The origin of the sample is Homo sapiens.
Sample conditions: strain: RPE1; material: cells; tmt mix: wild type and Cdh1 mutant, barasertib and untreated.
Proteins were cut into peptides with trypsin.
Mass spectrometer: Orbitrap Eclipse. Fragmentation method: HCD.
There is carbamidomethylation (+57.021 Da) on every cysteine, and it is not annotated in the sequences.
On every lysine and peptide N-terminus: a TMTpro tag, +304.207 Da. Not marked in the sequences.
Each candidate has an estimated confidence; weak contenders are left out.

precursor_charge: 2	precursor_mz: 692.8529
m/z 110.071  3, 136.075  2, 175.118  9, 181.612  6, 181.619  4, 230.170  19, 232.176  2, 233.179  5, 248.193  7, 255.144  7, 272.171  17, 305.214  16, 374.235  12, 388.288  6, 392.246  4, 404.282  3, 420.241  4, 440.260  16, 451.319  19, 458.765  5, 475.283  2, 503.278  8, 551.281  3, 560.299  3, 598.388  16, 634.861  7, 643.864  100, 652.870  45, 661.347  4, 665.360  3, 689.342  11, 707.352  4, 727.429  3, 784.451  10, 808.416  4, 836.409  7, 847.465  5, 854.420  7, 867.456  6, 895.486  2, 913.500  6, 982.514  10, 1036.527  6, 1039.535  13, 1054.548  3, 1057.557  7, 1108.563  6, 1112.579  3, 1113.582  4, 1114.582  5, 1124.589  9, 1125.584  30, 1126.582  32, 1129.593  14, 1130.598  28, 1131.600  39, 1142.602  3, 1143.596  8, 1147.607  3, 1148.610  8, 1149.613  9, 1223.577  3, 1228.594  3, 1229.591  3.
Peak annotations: y1 (175.118); y2-17 (255.144); y2 (272.171); cleaved tag (305.214); b1 (404.282); y4 (440.260); precursor-98^2 (643.864); b3 (665.360); b5-98 (847.465)
Proposed sequence: VCTIS[+79.9663]PAPR
Chance of being right: 85%
Could also be: VCT[+79.9663]ISPAPR (prob. 10%)
PTMs: phosphorylation on S5 | Formula: C50[13C]7H99N14[15N]2O19PS | Calculated monoisotopic mass: 1383.6906 Da | Bonds covered: 5 of 8 | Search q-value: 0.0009 | Organism: Homo sapiens